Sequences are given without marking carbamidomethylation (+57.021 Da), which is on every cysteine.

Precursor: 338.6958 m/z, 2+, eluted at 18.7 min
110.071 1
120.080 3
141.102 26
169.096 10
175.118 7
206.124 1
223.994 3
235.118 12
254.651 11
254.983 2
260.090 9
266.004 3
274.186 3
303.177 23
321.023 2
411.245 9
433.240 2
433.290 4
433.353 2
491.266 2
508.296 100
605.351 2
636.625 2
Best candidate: APPHVR, probability 0.99
Formula: C30H49N11O7 | Calculated monoisotopic mass: 675.3816 Da | Mass error: -6.8 ppm | Bond coverage: 5 of 5 | Protein match: Carbohydrate sulfotransferase 14 (CHST14, Q8NCH0) | Species: Homo sapiens
Labelled peaks:
110.071 1 imm H
120.080 3 n/a
141.102 26 a2
169.096 10 b2
175.118 7 y1
206.124 1 n/a
223.994 3 n/a
235.118 12 int PH
254.651 11 y4++
254.983 2 n/a
260.090 9 n/a
266.004 3 n/a
274.186 3 y2
303.177 23 y5++
321.023 2 n/a
411.245 9 y3
433.240 2 n/a
433.290 4 n/a
433.353 2 n/a
491.266 2 y4-NH3
508.296 100 y4
605.351 2 y5
636.625 2 n/a

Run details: The origin of the sample is Homo sapiens. Protein digestion was performed with trypsin. The fragmentation method was HCD.